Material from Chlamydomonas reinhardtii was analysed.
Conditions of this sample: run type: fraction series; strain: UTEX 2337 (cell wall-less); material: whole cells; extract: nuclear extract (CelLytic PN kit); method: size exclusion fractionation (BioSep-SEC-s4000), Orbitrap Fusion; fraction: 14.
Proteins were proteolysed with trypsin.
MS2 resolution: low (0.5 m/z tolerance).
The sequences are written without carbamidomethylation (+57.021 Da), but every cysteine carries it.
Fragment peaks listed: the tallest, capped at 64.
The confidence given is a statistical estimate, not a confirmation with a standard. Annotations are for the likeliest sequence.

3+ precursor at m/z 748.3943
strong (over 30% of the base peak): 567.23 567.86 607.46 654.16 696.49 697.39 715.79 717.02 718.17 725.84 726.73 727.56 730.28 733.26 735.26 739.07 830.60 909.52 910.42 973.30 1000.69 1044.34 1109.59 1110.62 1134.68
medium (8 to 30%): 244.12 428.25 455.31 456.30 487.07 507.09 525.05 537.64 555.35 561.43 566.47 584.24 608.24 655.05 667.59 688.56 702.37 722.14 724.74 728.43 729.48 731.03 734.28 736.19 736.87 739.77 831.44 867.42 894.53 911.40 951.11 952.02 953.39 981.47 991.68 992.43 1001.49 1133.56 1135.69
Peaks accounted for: y(2) +PK at 244.12, y(6) at 697.39, y(8) +PD at 909.52, y(8)^2 at 455.31, y(10) +PQ at 1134.68, y(10)^2 at 567.86, y(15)^2 at 830.60, y(16)^2 +K at 894.53, y(19)^2 +GEL at 1044.34, y(19)^3 at 696.49, b(6) at 584.24, b(9) +PGE at 867.42, b(10) +N at 981.47, b(11) +Q at 1109.59, b(11)^2 at 555.35, b(19)^2 at 1000.69, b(19)-18^2 at 991.68, a(5) at 428.25, b(19)^3 or b(13)^2 at 667.59, b(18)^2 or y(17)^2 at 951.11, y(8)+i at 910.42, b(11)+i at 1110.62, y(10)+i at 1135.69
ID: GVGELKPGENQPQPDPEKVPK [99%]
Explained intensity: 42%
Bonds covered: 9 of 20
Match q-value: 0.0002
Protein: Uncharacterized protein (CHLRE_06g259850v5, A8HXM1)